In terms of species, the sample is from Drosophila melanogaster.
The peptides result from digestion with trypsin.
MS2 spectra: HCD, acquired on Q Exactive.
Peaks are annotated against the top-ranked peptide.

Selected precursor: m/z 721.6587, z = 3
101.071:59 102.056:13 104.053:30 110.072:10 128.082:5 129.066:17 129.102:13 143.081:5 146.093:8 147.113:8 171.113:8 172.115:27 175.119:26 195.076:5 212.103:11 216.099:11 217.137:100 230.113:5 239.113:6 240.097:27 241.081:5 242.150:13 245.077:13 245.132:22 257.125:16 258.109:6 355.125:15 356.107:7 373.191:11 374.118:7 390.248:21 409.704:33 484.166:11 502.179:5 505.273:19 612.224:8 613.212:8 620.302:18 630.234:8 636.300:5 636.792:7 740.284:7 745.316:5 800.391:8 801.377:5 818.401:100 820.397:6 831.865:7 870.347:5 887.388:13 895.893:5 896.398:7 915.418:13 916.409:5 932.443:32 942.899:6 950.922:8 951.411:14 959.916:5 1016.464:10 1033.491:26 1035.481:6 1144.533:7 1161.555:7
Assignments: 175.119 [y1], 390.248 [y3], 505.273 [y4], 620.302 [y5], 818.401 [y7], 409.704 [y7^2+], 932.443 [y8], 1033.491 [y9], 1161.555 [y10], 831.865 [y14^2+], 895.893 [y15^2+], 959.916 [y16^2+], 1016.464 [y17^2+], 245.132 [b2], 373.191 [b3], 745.316 [b6], 800.391 [y7-H2O], 801.377 [y7-NH3], 915.418 [y8-NH3], 1144.533 [y10-NH3], 636.300 [y11-H2O^2+], 636.792 [y11-NH3^2+], 887.388 [y15-NH3^2+], 950.922 [y16-H2O^2+], 951.411 [y16-NH3^2+], 217.137 [a2], 212.103 [int(NP)], 216.099 [int(TN)], 230.113 [int(QT)], 240.097 [int(EQ-H2O)], 242.150 [int(LQ)], 245.077 [int(DE)], 257.125 [int(QQ)], 258.109 [int(EQ)], 356.107 [int(DEE-H2O)], 374.118 [int(DEE)], 502.179 [int(QDEE)], 101.071 [imm(Q)], 102.056 [imm(E)], 104.053 [imm(M)], 896.398 [y15^2+ isotope]
Putative peptide: MLQQDEEQQTNPTDDSKR - 0.99
Elemental formula: C85H139N27O37S | Monoisotopic mass: 2161.9546 Da | Precursor error: -0.1 ppm | Share of listed intensity explained: 79% | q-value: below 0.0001 | Neutral mass: 2161.954 Da | Order not fixed by the main ion series: D5-E6, E7-Q8, P12-T13, S16-K17